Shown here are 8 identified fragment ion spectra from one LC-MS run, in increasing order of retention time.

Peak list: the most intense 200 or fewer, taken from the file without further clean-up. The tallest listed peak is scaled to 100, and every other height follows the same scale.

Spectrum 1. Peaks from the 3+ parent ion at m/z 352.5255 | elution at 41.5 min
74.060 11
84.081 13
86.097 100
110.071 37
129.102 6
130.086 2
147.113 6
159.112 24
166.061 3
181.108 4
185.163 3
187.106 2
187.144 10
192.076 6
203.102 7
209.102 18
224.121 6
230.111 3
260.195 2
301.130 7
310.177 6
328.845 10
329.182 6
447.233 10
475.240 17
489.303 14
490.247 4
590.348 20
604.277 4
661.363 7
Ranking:
  AHSVTLHYK	99%
Fragment assignments: [(74.060, "y1^2+"), (84.081, "imm(K-NH3)"), (86.097, "imm(L/I)"), (110.071, "imm(H)"), (129.102, "y1-H2O"), (130.086, "y1-NH3"), (147.113, "y1"), (159.112, "SV-CO internal"), (181.108, "a2"), (187.106, "SV internal"), (209.102, "b2"), (224.121, "y3^2+"), (301.130, "HY internal"), (310.177, "y2"), (328.845, "y8^3+"), (329.182, "y8^3+ isotope"), (447.233, "y3"), (661.363, "y5")]

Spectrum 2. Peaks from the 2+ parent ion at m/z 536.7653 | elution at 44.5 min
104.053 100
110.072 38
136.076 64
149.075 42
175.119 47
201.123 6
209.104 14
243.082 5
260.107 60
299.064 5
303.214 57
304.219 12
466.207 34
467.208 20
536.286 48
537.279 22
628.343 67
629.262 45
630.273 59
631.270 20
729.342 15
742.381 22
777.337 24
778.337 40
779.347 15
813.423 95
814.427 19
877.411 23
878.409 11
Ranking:
  MQANPEQVR	99%
Fragment assignments: [(104.053, "imm(M)"), (175.119, "y1"), (243.082, "b2-NH3"), (260.107, "b2"), (628.343, "y5"), (742.381, "y6"), (813.423, "y7"), (814.427, "y7 isotope")]

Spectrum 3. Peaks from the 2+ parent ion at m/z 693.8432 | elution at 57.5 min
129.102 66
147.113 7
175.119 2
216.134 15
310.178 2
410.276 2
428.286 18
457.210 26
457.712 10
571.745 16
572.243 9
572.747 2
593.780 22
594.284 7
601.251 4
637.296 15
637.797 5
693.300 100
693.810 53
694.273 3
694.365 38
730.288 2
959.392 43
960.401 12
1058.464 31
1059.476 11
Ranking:
  LSKVTQEC[+57.0215]MYK	99%
Fragment assignments: [(129.102, "y1-H2O"), (147.113, "y1"), (216.134, "SK internal"), (310.178, "y2"), (410.276, "b4-H2O"), (428.286, "b4"), (593.780, "y9^2+"), (594.284, "y9^2+ isotope"), (601.251, "y4"), (637.296, "y10^2+"), (637.797, "y10^2+ isotope"), (730.288, "y5"), (959.392, "y7"), (960.401, "y7 isotope"), (1058.464, "y8"), (1059.476, "y8 isotope")]

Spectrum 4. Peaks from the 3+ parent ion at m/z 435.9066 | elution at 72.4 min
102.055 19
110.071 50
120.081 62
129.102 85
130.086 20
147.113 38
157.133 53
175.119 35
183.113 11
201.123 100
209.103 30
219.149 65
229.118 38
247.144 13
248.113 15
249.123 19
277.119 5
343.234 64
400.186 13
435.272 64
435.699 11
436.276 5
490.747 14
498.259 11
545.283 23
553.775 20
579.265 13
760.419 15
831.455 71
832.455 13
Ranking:
  VEFVASSKDPVK	90%
Fragment assignments: [(102.055, "imm(E)"), (120.081, "imm(F)"), (129.102, "y1-H2O"), (130.086, "y1-NH3"), (147.113, "y1"), (201.123, "a2"), (219.149, "FV-CO internal"), (229.118, "b2"), (247.144, "FV internal"), (249.123, "EF-CO internal"), (277.119, "EF internal"), (343.234, "y3"), (760.419, "y7"), (831.455, "y8"), (832.455, "y8 isotope")]

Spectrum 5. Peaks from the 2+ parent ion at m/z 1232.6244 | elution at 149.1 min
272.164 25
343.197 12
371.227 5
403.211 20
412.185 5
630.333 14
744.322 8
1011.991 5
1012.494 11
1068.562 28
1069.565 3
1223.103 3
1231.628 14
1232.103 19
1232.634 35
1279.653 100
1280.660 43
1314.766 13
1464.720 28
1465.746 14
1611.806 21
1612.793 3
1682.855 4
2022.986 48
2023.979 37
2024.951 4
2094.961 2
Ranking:
  TVAVAPENAFGQPNPQNVQVMPR	90%
Fragment assignments: [(272.164, "b3"), (371.227, "b4"), (403.211, "y3"), (412.185, "APEN internal"), (630.333, "y5"), (1011.991, "y18^2+"), (1012.494, "y18^2+ isotope"), (1068.562, "y9"), (1069.565, "y9 isotope"), (1279.653, "y11"), (1280.660, "y11 isotope"), (1464.720, "y13"), (1611.806, "y14"), (1682.855, "y15"), (2022.986, "y18"), (2023.979, "y18 isotope")]

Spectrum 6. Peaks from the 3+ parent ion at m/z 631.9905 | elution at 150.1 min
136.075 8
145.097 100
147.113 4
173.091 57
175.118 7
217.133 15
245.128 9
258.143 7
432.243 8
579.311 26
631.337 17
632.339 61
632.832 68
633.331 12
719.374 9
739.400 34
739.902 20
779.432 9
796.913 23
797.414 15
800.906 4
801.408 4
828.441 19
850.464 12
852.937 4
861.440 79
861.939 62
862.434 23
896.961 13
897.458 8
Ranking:
  TAEDERTLQASIFGVEK	99%
Fragment assignments: [(145.097, "a2"), (147.113, "y1"), (173.091, "b2"), (258.143, "y2-H2O"), (432.243, "y4"), (579.311, "y5"), (739.400, "y13^2+"), (739.902, "y13^2+ isotope"), (779.432, "y7"), (796.913, "y14^2+"), (797.414, "y14^2+ isotope"), (800.906, "b15-H2O^2+"), (801.408, "b15-H2O^2+ isotope"), (850.464, "y8"), (852.937, "y15-NH3^2+"), (861.440, "y15^2+"), (861.939, "y15^2+ isotope"), (862.434, "y15^2+ 2nd isotope"), (896.961, "y16^2+"), (897.458, "y16^2+ isotope")]

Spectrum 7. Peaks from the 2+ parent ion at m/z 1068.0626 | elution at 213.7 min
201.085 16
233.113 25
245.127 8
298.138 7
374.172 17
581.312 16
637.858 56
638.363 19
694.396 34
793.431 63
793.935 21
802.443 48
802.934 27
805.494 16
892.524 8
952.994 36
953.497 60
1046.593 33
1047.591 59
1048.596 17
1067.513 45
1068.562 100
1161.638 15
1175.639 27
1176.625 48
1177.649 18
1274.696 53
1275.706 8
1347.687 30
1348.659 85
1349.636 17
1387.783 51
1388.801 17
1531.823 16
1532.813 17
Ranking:
  VIAALHSLSGPDLIDTVAEVD	90%
Fragment assignments: [(201.085, "AE internal"), (233.113, "y2"), (581.312, "b12^2+"), (637.858, "b13^2+"), (638.363, "b13^2+ isotope"), (694.396, "b14^2+"), (793.431, "b16-H2O^2+"), (793.935, "b16-H2O^2+ isotope"), (802.443, "b16^2+"), (805.494, "b8"), (892.524, "b9"), (952.994, "y19-H2O^2+"), (953.497, "y19-H2O^2+ isotope"), (1046.593, "b11"), (1161.638, "b12"), (1274.696, "b13"), (1275.706, "b13 isotope"), (1387.783, "b14")]

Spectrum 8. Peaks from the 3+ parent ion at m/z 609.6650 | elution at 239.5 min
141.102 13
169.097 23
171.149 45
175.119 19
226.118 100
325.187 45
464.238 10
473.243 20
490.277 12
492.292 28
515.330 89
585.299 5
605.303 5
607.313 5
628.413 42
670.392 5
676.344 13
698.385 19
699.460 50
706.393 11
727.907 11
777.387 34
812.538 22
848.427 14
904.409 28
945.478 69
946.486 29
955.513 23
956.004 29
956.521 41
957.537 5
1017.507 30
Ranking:
  WADLVLIAPATADLMAR	99%
Fragment assignments: [(175.119, "y1"), (464.238, "y9-H2O^2+"), (473.243, "y9^2+"), (490.277, "y4"), (585.299, "b5"), (605.303, "y5"), (670.392, "a6"), (676.344, "y6"), (698.385, "b6"), (777.387, "y7"), (848.427, "y8"), (945.478, "y9"), (946.486, "y9 isotope")]
Probably mixed in: VAQQGAYDAIIALGAVIR (3+), giving y5 515.330, y6 628.413, y8 812.538, b9 904.409

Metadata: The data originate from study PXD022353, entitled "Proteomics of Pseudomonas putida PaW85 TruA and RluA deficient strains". This one is from Pseudomonas putida KT2440. Sample details: strain: PaW85 (KT2440 isogenic); material: whole cells; genotype: wild type; medium: M9 glucose + casamino acids; time: mid-log phase. The protein sample was treated with trypsin for digestion. The data come from LTQ Orbitrap XL.